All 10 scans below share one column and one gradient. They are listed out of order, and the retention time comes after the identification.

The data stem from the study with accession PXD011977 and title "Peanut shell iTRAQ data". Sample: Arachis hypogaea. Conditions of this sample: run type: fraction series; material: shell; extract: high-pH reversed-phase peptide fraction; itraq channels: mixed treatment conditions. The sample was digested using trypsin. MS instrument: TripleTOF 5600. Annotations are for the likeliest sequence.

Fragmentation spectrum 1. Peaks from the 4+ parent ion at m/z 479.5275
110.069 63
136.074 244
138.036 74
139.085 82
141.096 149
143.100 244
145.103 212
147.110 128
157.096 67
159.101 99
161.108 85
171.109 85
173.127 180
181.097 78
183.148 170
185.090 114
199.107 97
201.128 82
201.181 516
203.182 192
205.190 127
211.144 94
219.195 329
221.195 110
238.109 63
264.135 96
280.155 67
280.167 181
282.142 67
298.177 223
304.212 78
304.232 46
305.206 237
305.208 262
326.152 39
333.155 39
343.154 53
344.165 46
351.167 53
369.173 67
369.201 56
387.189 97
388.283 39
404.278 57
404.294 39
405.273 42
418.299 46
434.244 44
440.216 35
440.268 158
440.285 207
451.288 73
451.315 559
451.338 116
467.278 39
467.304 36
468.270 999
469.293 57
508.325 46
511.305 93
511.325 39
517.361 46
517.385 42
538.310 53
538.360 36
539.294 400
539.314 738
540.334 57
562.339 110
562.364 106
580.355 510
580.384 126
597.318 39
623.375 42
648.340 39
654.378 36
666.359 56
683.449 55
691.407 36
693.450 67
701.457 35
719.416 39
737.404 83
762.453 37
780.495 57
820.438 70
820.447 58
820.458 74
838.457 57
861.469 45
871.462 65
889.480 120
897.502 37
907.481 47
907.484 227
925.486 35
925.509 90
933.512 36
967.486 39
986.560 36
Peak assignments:
- 136.07: immonium Y
- 305.21: cleaved tag
- 440.29: a1
- 451.32: y1
- 468.27: b1
- 511.33: a2
- 539.31: b2
- 562.34: y2-H2O
- 580.36: y2
- 597.32: internal PTTSPL
- 693.45: y3
- 737.40: b4
- 762.45: y4-H2O
- 820.45: b5-H2O
- 838.46: b5
- 907.48: b6-H2O
- 925.49: b6
Sequence: [+304.2054]-YAPTTSPLSIEK[+304.2054] (confidence 0.99)
Eluted at 20.3 min

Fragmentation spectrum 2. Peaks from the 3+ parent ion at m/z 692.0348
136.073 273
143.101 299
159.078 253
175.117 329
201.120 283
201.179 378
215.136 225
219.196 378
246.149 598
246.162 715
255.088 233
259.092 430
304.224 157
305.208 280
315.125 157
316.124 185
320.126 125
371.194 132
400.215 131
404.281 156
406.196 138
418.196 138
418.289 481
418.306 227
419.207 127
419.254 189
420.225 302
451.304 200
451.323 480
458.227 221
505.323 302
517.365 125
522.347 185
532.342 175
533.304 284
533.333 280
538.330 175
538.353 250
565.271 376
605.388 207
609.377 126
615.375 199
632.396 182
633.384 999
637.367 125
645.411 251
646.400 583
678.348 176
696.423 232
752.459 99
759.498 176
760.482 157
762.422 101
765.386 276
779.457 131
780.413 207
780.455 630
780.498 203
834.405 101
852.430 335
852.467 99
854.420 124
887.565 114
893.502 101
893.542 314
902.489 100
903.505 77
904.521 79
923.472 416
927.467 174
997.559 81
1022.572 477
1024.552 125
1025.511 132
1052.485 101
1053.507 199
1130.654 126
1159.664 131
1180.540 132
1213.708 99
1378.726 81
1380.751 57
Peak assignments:
- 175.12: y1
- 418.20: y8-NH3++
- 418.29: b1
- 505.32: b2
- 565.27: y5
- 605.39: a3
- 615.38: b3-H2O
- 633.38: b3
- 678.35: y6
- 752.46: a4
- 765.39: y7
- 780.46: b4
- 834.41: y8-H2O
- 852.43: y8
- 893.54: b5
- 923.47: y9
- 1022.57: b6
- 1052.49: y10
- 1378.73: b10-H2O
Sequence: [+304.2054]-LSQFLEEASSIFGDAR (confidence 0.90)
Eluted at 62.0 min

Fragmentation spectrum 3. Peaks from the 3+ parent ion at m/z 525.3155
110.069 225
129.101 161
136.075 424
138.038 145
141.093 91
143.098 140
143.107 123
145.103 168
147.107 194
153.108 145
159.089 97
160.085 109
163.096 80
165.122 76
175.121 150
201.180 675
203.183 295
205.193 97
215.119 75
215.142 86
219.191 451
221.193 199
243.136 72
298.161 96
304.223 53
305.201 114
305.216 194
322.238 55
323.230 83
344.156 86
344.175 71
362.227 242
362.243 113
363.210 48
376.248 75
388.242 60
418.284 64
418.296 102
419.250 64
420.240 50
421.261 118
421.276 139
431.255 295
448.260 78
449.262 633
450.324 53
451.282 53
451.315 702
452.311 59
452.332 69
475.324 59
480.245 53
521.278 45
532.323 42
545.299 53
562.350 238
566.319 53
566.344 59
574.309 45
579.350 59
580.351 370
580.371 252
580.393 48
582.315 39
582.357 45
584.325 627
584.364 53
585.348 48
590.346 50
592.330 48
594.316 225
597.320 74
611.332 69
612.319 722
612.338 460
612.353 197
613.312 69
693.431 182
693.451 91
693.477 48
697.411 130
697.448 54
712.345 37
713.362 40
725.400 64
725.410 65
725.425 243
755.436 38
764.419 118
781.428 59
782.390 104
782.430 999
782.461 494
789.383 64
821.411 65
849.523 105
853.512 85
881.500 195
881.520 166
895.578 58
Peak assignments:
- 136.08: immonium Y
- 362.23: b1
- 388.24: y4-NH3++
- 421.28: a2
- 431.26: b2-H2O
- 449.26: b2
- 451.32: y1
- 562.35: y2-H2O
- 580.35: y2
- 584.33: a3
- 594.32: b3-H2O
- 612.34: b3
- 693.45: y3
- 697.41: a4
- 725.41: b4
- 764.42: b5-H2O
- 782.43: b5
- 849.52: y5
- 881.50: b6
Sequence: [+304.2054]-GSYLGVIEK[+304.2054] (confidence 0.99)
Eluted at 21.2 min

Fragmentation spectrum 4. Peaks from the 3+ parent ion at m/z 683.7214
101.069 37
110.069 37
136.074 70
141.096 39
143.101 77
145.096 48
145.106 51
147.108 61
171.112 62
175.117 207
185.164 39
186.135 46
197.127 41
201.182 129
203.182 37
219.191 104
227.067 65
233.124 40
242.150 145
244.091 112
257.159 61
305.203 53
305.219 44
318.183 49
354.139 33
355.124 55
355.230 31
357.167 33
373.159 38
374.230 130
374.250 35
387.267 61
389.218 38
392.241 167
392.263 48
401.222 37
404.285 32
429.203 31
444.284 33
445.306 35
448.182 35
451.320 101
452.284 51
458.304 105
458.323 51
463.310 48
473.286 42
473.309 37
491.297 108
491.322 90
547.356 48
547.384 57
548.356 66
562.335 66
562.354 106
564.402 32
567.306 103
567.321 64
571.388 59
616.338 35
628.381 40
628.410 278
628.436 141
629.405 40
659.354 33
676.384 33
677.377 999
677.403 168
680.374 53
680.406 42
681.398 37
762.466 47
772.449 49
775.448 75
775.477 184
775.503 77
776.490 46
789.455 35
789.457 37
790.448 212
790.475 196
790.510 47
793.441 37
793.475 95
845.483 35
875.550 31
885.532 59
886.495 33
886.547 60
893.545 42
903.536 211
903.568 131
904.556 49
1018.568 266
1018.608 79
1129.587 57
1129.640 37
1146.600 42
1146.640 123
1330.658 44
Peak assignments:
- 101.07: immonium Q
- 171.11: internal VA
- 175.12: y1
- 242.15: internal LQ
- 244.09: internal QD
- 257.16: y2-NH3
- 355.23: internal LLQ
- 387.27: y3
- 389.22: internal FGLA
- 392.24: b1
- 448.18: internal DQFG
- 458.30: y4
- 463.31: a2
- 473.31: b2-H2O
- 562.35: b3
- 571.39: y5
- 628.41: y6
- 659.35: b4-H2O
- 677.38: b4
- 772.45: b5-H2O
- 775.48: y7
- 790.45: b5
- 885.53: b6-H2O
- 886.50: y8-NH3
- 903.54: b6
- 1018.57: y9
- 1129.59: b8-NH3
- 1146.60: y10
- 1146.64: b8
Sequence: [+304.2054]-SVADLLQDQFGLALVR (confidence 0.99)
Eluted at 55.0 min

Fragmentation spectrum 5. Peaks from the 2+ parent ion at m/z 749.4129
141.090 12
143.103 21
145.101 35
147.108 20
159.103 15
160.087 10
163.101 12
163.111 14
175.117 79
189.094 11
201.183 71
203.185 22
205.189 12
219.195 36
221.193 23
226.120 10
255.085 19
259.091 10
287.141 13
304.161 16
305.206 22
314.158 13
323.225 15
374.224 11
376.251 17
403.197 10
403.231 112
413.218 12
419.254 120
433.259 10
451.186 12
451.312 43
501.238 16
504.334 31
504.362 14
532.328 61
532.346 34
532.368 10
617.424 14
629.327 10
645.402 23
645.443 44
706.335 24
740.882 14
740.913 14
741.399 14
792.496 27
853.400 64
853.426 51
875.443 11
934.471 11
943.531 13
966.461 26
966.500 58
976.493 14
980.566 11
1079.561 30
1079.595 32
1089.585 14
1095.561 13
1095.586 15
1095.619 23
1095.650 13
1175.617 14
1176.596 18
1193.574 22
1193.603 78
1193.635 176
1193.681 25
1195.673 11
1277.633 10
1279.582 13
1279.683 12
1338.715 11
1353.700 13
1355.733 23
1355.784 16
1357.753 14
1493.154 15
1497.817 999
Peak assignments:
- 175.12: y1
- 287.14: y2-NH3
- 304.16: y2
- 403.23: y3
- 419.25: b1
- 501.24: y4-NH3
- 532.35: b2
- 617.42: a3
- 706.34: y6
- 740.91: p-NH3++
- 792.50: b4
- 853.40: y7
- 966.50: y8
- 980.57: b6
- 1079.56: y9
- 1095.59: b7
- 1497.82: p
Sequence: [+304.2054]-NLIFSTDVER (confidence 0.99)
Eluted at 22.6 min

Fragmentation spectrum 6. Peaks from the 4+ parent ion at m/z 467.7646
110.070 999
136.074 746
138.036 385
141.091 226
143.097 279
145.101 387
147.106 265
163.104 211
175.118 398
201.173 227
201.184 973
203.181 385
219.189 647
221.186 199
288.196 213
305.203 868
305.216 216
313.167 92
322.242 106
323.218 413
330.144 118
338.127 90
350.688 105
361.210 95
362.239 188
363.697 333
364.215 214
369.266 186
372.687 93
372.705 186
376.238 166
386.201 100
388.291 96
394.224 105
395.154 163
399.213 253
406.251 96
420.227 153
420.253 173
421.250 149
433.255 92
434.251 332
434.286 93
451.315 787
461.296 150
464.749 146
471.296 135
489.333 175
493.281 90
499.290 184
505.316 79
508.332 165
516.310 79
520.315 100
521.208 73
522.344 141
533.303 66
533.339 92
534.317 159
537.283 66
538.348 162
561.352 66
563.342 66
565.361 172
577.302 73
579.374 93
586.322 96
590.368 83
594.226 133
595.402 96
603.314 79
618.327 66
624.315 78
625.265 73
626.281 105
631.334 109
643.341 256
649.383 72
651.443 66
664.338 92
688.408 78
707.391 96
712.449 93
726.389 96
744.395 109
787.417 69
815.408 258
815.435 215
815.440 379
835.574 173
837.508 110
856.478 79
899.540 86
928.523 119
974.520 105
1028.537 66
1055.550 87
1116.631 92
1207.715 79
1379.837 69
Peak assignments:
- 110.07: immonium H
- 313.17: b4-H2O++
- 362.24: b1
- 363.70: b5-H2O++
- 372.71: b5++
- 399.21: b6-H2O++
- 434.29: y1-NH3
- 451.32: y1
- 471.30: a2
- 499.29: b2
- 565.36: y2
- 586.32: b3
- 643.34: b4
- 726.39: b5-H2O
- 744.40: b5
- 815.44: b6
- 928.52: b7
- 1207.72: y8-H2O
Sequence: [+304.2054]-GHSGTALVEFNK[+304.2054] (confidence 0.99)
Eluted at 12.9 min

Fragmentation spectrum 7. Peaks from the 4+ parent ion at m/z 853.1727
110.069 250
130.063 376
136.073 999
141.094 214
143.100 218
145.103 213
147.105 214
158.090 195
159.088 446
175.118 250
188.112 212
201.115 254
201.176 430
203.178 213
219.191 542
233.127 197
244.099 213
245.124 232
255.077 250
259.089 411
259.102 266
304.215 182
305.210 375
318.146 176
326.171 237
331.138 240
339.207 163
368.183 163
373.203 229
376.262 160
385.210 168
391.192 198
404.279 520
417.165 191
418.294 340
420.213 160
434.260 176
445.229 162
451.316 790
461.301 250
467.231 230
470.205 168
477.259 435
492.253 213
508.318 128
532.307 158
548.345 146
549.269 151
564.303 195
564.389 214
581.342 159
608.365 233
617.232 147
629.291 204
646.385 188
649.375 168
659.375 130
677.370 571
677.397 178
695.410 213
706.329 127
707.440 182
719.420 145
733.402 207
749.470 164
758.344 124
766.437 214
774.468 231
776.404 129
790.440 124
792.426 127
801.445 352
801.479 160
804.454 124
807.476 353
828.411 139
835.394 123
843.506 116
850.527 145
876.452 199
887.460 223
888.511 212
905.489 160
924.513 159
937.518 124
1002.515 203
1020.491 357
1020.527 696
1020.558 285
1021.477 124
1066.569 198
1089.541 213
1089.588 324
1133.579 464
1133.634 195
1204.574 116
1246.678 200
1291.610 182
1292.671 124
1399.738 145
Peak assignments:
- 158.09: y1-NH3
- 175.12: y1
- 305.21: cleaved tag
- 391.19: y3
- 477.26: b2
- 649.38: a4
- 659.38: b4-H2O
- 677.37: b4
- 801.45: y7
- 887.46: b6-H2O
- 905.49: b6
- 1002.52: y9
- 1020.53: b7
- 1089.54: y10
- 1133.58: b8
- 1204.57: y11
- 1246.68: b9
- 1291.61: y12
Sequence: [+304.2054]-GDSLLDDLLVAENSPFQSDSNSPVLTSER (confidence 0.99)
Eluted at 55.3 min

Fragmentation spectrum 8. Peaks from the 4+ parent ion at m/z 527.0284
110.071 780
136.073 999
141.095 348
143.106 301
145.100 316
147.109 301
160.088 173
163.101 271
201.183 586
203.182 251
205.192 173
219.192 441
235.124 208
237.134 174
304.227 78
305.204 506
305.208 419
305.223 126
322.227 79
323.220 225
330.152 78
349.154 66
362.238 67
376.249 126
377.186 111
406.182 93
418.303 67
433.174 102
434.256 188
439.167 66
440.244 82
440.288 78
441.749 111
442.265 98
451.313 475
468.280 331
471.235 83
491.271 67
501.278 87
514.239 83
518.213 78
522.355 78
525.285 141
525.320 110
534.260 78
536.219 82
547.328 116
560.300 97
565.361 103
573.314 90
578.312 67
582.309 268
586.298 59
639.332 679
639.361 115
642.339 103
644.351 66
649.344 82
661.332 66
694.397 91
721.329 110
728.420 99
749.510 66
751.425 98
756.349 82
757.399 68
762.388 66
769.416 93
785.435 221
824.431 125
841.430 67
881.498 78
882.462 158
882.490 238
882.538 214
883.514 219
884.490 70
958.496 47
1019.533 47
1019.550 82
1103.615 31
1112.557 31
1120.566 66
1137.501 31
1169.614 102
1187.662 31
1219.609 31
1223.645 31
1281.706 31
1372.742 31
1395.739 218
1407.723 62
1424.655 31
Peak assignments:
- 110.07: immonium H
- 136.07: immonium Y
- 305.21: cleaved tag
- 440.29: a1
- 441.75: y5++
- 451.31: y1
- 468.28: b1
- 514.24: internal NYVH
- 525.29: b2
- 565.36: y2
- 582.31: b3
- 639.33: b4
- 728.42: y3
- 762.39: y11++
- 785.44: y4
- 824.43: b6
- 882.49: y5
- 1019.55: y6
- 1281.71: y8
- 1395.74: y9
Sequence: [+304.2054]-YGGGANYVHPGYNK[+304.2054] (confidence 0.99)
Eluted at 10.0 min

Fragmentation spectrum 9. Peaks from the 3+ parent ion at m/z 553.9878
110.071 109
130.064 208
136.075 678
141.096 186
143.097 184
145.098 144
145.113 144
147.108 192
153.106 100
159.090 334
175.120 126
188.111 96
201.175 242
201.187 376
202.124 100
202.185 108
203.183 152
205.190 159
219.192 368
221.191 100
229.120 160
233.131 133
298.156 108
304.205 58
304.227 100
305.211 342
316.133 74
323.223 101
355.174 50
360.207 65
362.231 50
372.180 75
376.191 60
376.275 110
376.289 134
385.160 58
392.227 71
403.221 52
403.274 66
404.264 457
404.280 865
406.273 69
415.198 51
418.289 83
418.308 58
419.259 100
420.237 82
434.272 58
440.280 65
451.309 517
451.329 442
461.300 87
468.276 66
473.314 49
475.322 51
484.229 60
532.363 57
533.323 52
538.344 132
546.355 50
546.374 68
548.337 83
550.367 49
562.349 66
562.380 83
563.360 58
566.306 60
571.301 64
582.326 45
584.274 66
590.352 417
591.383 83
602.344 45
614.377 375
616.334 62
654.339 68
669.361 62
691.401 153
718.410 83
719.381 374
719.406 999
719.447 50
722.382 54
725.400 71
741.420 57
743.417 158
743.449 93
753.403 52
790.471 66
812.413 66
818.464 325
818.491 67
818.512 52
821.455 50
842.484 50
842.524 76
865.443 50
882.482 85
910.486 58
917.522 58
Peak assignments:
- 136.08: immonium Y
- 159.09: immonium W
- 305.21: cleaved tag
- 376.29: a1
- 404.28: b1
- 451.31: y1
- 562.35: a2
- 590.35: b2
- 614.38: y2
- 691.40: a3
- 719.41: b3
- 725.40: y3-H2O
- 743.42: y3
- 790.47: a4
- 818.46: b4
- 842.48: y4
- 917.52: b5
Sequence: [+304.2054]-VWEVVEYK[+304.2054] (confidence 0.99)
Eluted at 33.5 min

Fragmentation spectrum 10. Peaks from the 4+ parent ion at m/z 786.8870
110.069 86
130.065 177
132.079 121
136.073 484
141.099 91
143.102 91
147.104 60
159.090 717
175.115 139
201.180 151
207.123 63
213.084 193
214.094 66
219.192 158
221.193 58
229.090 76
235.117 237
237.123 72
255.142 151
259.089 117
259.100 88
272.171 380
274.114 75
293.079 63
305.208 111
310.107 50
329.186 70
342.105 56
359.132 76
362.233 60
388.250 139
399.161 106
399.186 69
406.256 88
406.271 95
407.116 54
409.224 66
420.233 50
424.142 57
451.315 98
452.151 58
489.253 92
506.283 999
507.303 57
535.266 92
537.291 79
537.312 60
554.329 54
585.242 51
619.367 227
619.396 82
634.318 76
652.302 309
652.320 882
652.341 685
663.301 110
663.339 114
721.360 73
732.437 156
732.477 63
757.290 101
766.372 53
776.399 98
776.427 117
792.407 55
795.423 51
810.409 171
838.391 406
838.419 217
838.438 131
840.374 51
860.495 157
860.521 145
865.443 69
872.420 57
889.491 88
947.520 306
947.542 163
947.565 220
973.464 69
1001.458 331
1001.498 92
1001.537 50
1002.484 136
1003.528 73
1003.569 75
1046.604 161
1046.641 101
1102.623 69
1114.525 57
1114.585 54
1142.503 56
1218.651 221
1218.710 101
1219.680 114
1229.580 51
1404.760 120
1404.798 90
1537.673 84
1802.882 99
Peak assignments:
- 110.07: immonium H
- 136.07: immonium Y
- 159.09: immonium W
- 175.12: y1
- 207.12: y5+++
- 213.08: internal PD
- 229.09: internal NN
- 235.12: internal PH
- 255.14: y2-NH3
- 272.17: y2
- 305.21: cleaved tag
- 359.13: internal WGD
- 399.16: internal PDW
- 406.26: b1
- 409.22: y3
- 489.25: y4-NH3
- 506.28: y4
- 537.29: b2
- 585.24: internal PDWW
- 619.37: y5
- 634.32: b3-H2O
- 652.32: b3
- 732.44: y6
- 757.29: internal PDWWGD
- 810.41: a4
- 838.42: b4
- 860.52: y8
- 947.54: y9
- 973.46: a5
- 1001.46: b5
- 1046.60: y10
- 1218.65: y12
- 1404.76: y13
- 1537.67: b10-NH3
- 1802.88: y16
Sequence: [+304.2054]-TMDWYINNPDWWGDVSGALLPHPR (confidence 0.99)
Eluted at 56.5 min